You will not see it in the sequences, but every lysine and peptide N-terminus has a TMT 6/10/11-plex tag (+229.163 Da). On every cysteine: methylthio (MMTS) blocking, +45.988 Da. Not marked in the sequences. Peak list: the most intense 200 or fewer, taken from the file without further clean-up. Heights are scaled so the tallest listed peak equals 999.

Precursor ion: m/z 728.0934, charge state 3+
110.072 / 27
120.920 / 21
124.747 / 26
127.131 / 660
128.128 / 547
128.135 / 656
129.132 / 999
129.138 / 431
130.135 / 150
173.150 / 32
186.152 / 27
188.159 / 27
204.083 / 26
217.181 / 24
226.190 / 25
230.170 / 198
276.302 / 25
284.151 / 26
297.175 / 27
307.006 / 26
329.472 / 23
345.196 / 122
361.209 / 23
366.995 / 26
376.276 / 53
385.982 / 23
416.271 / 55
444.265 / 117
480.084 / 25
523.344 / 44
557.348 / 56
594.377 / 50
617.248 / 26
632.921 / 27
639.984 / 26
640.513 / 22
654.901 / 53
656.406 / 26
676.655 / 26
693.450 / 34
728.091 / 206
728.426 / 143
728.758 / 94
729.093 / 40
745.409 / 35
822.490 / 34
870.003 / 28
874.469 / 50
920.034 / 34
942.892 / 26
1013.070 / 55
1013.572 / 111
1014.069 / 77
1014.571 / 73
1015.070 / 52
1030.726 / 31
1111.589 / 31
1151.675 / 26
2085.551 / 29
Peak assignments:
* 376.276 = y(1) +K
* 523.344 = y(2) +F
* 594.377 = y(3) +A
* 693.450 = y(4) +V
* 822.490 = y(5) +E
* 654.901 = y(7)++ +KE
* 870.003 = y(11)++
* 345.196 = b(1) +D
* 444.265 = b(2) +V
* 557.348 = b(3) +I
* 874.469 = b(6) +TTD
* 745.409 = b(9)++ +KEE
* 416.271 = a(2)
* 728.091 = p+++
* 230.170 = intact tag
* 127.131 = tag reporter
* 128.128 = tag reporter
* 128.135 = tag reporter
* 129.132 = tag reporter
* 129.138 = tag reporter
* 130.135 = tag reporter
* 728.426 = p+++ M+1
* 728.758 = p+++ M+2
* 729.093 = p+++ M+3
Likeliest peptide: DVITTDKEEVAFK
ID confidence: 0.99
Also possible: n/a
PTMs: only the fixed ones
Formula: C90[13C]12H167N18[15N]3O30
Calculated mass: 2181.2501 Da
Precursor mass error: +3.8 ppm
Share of listed intensity explained: 81%
Bond coverage: 9 of 12
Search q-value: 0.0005
Source protein: Malate dehydrogenase (MDH1, G1SQG5)
Residues whose order the peaks leave open: T4-D6, K7-E8

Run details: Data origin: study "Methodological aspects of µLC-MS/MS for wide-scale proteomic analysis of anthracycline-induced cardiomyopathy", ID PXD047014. The sample was obtained from Oryctolagus cuniculus. Experimental condition: strain: New Zealand White; material: left ventricular myocardium; tmt channels: daunorubicin-treated and saline control, 3 animals each. Proteins were subjected to digestion with trypsin. Peptides were fragmented with HCD and the spectra were recorded on Q Exactive.